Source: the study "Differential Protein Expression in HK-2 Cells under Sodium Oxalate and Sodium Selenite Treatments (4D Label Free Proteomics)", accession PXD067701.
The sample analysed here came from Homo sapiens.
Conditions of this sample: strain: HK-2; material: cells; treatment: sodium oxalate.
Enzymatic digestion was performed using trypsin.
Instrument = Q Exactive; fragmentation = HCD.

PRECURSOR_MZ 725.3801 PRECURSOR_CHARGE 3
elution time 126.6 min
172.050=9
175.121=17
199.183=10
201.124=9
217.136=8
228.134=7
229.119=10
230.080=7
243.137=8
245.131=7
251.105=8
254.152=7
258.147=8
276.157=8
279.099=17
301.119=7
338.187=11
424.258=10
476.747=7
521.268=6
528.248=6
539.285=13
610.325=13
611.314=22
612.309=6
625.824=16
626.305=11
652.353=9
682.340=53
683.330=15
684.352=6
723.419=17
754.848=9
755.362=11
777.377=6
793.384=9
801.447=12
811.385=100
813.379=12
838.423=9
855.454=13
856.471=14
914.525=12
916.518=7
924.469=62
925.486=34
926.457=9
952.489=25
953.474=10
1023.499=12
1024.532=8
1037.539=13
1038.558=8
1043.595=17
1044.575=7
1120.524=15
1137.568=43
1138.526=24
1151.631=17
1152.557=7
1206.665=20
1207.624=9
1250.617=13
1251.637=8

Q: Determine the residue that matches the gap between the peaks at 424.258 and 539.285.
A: The two peaks differ by 115.027; this matches aspartate (D), residue mass 115.027.

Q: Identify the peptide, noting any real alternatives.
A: PGVGLDAINDANLLEAC[+57.0215]IYR
Confidence: 0.99

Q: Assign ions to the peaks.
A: {"y6": 811.385, "y7": 924.469, "y5": 682.340, "b12": 1137.568, "b10": 952.489, "y4": 611.314, "b8": 723.419, "y1": 175.121, "b12-NH3": 1120.524, "y8": 1037.539, "b6": 539.285, "b7": 610.325, "b11": 1023.499, "y2": 338.187, "internal-LD": 229.119, "b5": 424.258, "y6-H2O": 793.384, "internal-LD-CO": 201.124, "internal-LE": 243.137, "internal-NDA": 301.119, "internal-ND": 230.080, "b3": 254.152, "b6-H2O": 521.268}

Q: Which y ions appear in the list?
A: y1, y2, y4, y5, y6, y7 and y8.

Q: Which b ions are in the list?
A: b3, b5, b6, b7, b8, b10, b11 and b12.

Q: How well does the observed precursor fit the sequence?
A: With a calculated m/z of 725.3685, the error comes to +16.0 ppm.

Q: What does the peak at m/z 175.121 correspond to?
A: Ion y1 is the peak at m/z 175.121: the last residue (R), charge 1+.